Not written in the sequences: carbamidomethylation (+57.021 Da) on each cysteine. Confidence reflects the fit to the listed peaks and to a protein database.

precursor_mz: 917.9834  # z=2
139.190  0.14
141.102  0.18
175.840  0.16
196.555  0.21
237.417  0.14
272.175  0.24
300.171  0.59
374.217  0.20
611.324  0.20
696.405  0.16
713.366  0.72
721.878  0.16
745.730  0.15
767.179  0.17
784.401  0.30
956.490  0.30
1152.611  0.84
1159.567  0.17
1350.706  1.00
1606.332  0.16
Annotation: 713.37 y6; 784.40 y7 +A; 956.49 y9 +TA; 1152.61 y11 +PV; 1350.71 y13 +PT; 300.17 b2 +LW; 272.18 a2
Peptide candidates:
1. LWGQPTPVTAAPANQQR (90%)
Modifications: none
Formula: C81H127N25O24
Theoretical neutral mass: 1833.9486 Da
Matched intensity: 65%
Backbone bonds with an ion: 6 of 16
Species: Sparus aurata
Precursor neutral mass: 1833.952 Da
Stretches of unproven order: L1-W2, G3-Q4, P5-T6, P7-V8, T9-A10, P12-R17

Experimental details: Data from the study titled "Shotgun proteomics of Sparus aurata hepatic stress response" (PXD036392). Organism of origin: Sparus aurata. Peptides were produced with trypsin as the protease. The data come from Q Exactive.